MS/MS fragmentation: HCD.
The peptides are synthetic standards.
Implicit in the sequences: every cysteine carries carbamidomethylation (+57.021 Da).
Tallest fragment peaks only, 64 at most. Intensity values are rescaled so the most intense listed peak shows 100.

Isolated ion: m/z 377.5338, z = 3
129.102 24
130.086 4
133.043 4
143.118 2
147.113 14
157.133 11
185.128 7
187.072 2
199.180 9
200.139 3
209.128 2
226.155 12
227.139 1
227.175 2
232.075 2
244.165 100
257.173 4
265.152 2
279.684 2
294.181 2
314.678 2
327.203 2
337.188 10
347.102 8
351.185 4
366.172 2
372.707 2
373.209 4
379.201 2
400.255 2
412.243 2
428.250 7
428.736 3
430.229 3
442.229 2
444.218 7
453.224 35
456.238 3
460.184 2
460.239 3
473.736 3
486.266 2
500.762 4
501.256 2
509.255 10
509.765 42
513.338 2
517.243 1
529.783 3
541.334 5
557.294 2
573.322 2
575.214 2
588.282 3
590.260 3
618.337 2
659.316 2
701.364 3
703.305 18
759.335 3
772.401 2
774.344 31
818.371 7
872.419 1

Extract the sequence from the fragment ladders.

The precursor m/z of 377.5338 at charge 3+ translates to a neutral mass of 1129.580 Da.

The y-ion series, read from the C-terminus, with a start of 19.018 (water plus a proton):
y1 147.113: +128.095 = K
y2 244.165: +97.052 = P
y? 430.229: +186.064 = possibly W, or A + D, or E + G (order not shown)
y? 590.260: +160.031 = C(+57.02)
y? 818.371: +228.111 = possibly D + L/I, or E + V, or M + P (order not shown)
Difference between MH+ and the last y ion: 312.22 = a mass that would fit R + R

Beginning at a proton (1.007), read the b ions from the N-terminus:
b2 185.128: +184.121 = possibly A + L/I (order not shown)
b4 428.250: +243.122 = possibly D + K, or R + S (order not shown)
b5 541.334: +113.084 = L/I
b6 701.364: +160.030 = C(+57.02)
b7 772.401: +71.037 = A
From the final b ion to the whole peptide (MH+ minus water): 340.18 = a gap that this step does not resolve

Joining the ladders at b 185.128 and y 818.371: 128.10 = K
Joining the ladders at b 428.250 and y 818.371: 115.03 = D
Joining the ladders at b 772.401 and y 244.165: 115.03 = D

Result: <184.121>KDLCADPK, incomplete where a mass is shown. Read L as L or I.

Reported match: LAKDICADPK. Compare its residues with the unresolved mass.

Gap 184.121 -> LA (184.121)
Its calculated mass is 1129.580 Da, and the precursor gives 1129.580.

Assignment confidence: 99%
Explained peaks: [(147.113, "y1+ +K"), (244.165, "y2+ +P"), (430.229, "y4+ +AD"), (590.260, "y5+ +C"), (818.371, "y7+ +DI"), (473.736, "y8++ +K"), (509.255, "y9++ +A"), (185.128, "b2+ +LA"), (428.250, "b4+ +KD"), (541.334, "b5+ +I"), (701.364, "b6+ +C"), (351.185, "b6++"), (772.401, "b7+ +A"), (444.218, "b8++ +D"), (129.102, "y1-H2O+"), (130.086, "y1-NH3+"), (226.155, "y2-H2O+"), (227.139, "y2-NH3+"), (157.133, "a2+"), (400.255, "a4+"), (513.338, "a5+"), (187.072, "int(AD)"), (200.139, "int(AK)"), (232.075, "int(CA)"), (347.102, "int(CAD)"), (460.184, "int(DICA)"), (517.243, "int(KDIC)"), (133.043, "immonium C(cam)")]